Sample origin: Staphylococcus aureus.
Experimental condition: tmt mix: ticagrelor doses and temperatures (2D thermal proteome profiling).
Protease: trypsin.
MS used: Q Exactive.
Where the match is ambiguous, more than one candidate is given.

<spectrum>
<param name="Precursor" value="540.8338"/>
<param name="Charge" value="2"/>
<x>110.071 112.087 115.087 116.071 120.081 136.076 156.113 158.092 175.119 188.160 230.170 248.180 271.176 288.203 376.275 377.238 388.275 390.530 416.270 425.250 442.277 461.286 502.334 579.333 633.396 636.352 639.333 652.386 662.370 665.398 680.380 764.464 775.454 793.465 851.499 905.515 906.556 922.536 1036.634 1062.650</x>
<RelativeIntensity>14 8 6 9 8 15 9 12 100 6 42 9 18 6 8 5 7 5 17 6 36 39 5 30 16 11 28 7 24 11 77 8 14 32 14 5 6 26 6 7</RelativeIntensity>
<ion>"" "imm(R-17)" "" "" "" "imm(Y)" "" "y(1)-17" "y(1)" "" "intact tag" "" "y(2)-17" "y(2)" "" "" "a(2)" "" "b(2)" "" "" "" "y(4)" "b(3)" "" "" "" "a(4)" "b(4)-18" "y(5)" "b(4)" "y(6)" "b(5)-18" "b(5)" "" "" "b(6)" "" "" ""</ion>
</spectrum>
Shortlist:
- (tmt)-SVYTIIR	confident, 99%
PTMs: a TMT 6/10/11-plex tag on the N-terminus | Molecular formula: C47[13C]4H86N11[15N]O13 | Matched intensity: 62% | Cleavages seen: 6 of 6 | Protein: Small ribosomal subunit protein uS10 (rpsJ, Q931G5) | Residues: 47-53 | Order not fixed by the main ion series: none